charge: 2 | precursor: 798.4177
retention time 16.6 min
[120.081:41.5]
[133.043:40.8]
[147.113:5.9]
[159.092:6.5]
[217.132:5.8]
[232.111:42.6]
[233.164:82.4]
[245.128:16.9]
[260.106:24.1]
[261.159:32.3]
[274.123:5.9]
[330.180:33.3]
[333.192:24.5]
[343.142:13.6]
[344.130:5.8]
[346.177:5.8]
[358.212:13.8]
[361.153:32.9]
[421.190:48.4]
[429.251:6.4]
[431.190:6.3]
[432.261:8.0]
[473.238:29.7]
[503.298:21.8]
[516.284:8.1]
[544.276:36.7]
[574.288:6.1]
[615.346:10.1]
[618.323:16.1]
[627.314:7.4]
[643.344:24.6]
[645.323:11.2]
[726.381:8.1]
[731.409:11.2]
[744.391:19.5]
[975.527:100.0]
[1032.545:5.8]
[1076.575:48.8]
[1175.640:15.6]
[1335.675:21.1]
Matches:
- FIC(cam)VTPFIDAVWK: very strong, 99%
Modifications: carbamidomethylation on C3
Formula: C78H114N16O18S
Theoretical neutral mass: 1594.8218 Da
Precursor mass error: -0.6 ppm
Intensity explained: 86%
Matched peaks: 120.081 -> immonium F, 133.043 -> immonium C(cam), 147.113 -> y1, 159.092 -> immonium W, 217.132 -> internal PF-28, 232.111 -> internal C(cam)V-28, 233.164 -> a2, 245.128 -> internal PF, 260.106 -> internal C(cam)V, 261.159 -> b2, 274.123 -> internal IC(cam), 333.192 -> y2, 343.142 -> internal C(cam)VT-18, 346.177 -> internal TPF, 358.212 -> internal PFI, 361.153 -> internal C(cam)VT, 421.190 -> b3, 432.261 -> y3, 473.238 -> internal PFID, 503.298 -> y4, 544.276 -> internal PFIDA, 618.323 -> y5, 643.344 -> internal PFIDAV, 731.409 -> y6, 975.527 -> y8, 1076.575 -> y9, 1175.640 -> y10, 1335.675 -> y11

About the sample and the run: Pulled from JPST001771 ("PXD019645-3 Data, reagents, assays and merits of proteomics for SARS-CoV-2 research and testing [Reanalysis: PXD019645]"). Sample details: material: cells. Digest: trypsin. Acquisition instrument: Orbitrap Fusion Lumos.